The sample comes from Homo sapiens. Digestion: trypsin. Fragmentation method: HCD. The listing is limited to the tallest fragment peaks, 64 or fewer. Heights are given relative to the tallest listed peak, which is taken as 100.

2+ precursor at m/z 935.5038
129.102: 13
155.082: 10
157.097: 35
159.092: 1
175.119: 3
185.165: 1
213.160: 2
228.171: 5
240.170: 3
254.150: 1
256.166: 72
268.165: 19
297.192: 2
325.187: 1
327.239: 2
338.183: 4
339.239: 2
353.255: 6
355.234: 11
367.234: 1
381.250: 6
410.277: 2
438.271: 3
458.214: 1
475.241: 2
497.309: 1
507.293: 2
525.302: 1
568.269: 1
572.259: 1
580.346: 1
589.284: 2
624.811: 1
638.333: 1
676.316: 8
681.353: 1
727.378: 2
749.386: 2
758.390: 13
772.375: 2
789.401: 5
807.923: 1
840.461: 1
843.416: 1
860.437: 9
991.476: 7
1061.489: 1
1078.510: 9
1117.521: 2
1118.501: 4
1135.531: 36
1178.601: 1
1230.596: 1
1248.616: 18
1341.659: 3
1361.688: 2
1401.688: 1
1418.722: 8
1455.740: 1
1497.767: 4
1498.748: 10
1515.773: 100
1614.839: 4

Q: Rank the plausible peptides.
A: [Carbamyl]-LVVPGLLGSMALSNHYR (confidence 99%)

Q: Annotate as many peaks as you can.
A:
129.102	a1
155.082	internal PG
157.097	b1
175.119	y1
228.171	a2
254.150	internal VPG
256.166	b2
268.165	internal PGL
327.239	a3
338.183	y2
355.234	b3
367.234	internal VPGL
381.250	internal PGLL
438.271	internal PGLLG
458.214	y3-NH3
475.241	y3
525.302	internal PGLLGS
568.269	y10(2+)
572.259	y4-NH3
589.284	y4
624.811	y11(2+)
676.316	y5
681.353	y12(2+)
749.386	y14-H2O(2+)
758.390	y14(2+)
772.375	y6-NH3
789.401	y6
807.923	y15(2+)
843.416	y7-NH3
860.437	y7
991.476	y8
1061.489	y9-NH3
1078.510	y9
1117.521	y10-H2O
1118.501	y10-NH3
1135.531	y10
1230.596	y11-H2O
1248.616	y11
1361.688	y12
1401.688	y13-NH3
1418.722	y13
1497.767	y14-H2O
1498.748	y14-NH3
1515.773	y14
1614.839	y15